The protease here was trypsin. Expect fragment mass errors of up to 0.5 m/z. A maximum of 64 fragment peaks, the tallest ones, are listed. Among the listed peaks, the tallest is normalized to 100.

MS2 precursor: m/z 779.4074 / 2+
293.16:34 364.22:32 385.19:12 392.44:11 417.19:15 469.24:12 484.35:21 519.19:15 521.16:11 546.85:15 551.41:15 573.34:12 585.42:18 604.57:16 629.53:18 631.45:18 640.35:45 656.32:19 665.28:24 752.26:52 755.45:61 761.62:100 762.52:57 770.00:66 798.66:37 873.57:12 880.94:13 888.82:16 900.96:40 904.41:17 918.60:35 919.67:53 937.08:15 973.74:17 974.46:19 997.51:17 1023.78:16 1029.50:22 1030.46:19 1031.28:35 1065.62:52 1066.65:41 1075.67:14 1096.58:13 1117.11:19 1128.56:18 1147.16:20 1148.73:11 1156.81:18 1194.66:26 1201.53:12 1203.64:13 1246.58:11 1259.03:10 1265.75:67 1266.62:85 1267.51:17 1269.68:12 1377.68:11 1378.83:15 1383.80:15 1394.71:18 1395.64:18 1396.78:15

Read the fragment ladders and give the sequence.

The precursor, m/z 779.4074 with charge state 2+, has neutral mass 1556.800 Da.

y ions, from the C-terminus, starting at water plus a proton (19.018):
y ion 484.35: +465.33 = an open gap
y ion 585.42: +101.07 = T
y ion 755.45: +170.03 = possibly A + V, or G + L/I (order not shown)
y ion 918.60: +163.15 = Y
y ion 1065.62: +147.02 = F
y ion 1194.66: +129.04 = E
y ion 1265.75: +71.09 = A
y ion 1394.71: +128.96 = E
Spacing between the final y ion and MH+: 163.10 = a gap consistent with Y

With a proton (1.007) as the starting point, the b ladder from the N-terminus reads:
b2 293.16: +292.15 = possibly E + Y (order not shown)
b3 364.22: +71.06 = A
b5 640.35: +276.13 = possibly E + F, or E + M(+15.99), or L/I + Y (order not shown)
b ion 1383.80: +743.45 = an open gap
Between the last b ion and the whole peptide (MH+ - H2O): 156.00 = R

b 1383.80 plus y 484.35 differs from the neutral mass plus two protons by 309.34 = an open gap

Sequence with mass gaps: <gap 163.10>EAEFY<gap 170.03>T<gap 309.34>R.

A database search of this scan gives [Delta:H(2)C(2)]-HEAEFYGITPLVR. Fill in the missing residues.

163.10: [Delta:H(2)C(2)]-H, 163.075 by calculation
170.03: GI, 170.106 by calculation
309.34: PLV, 309.205 by calculation
The peptide's calculated mass is 1556.799 Da.

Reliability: very likely, 85%
Fragment ions: 484.35 = y4, 585.42 = y5, 755.45 = y7, 918.60 = y8, 1065.62 = y9, 1194.66 = y10, 1265.75 = y11, 1394.71 = y12, 293.16 = b2, 364.22 = b3, 640.35 = b5, 1383.80 = b12, 1266.62 = b11-H2O, 1066.65 = y9 13C, 1267.51 = b11-H2O 13C, 1395.64 = y12 13C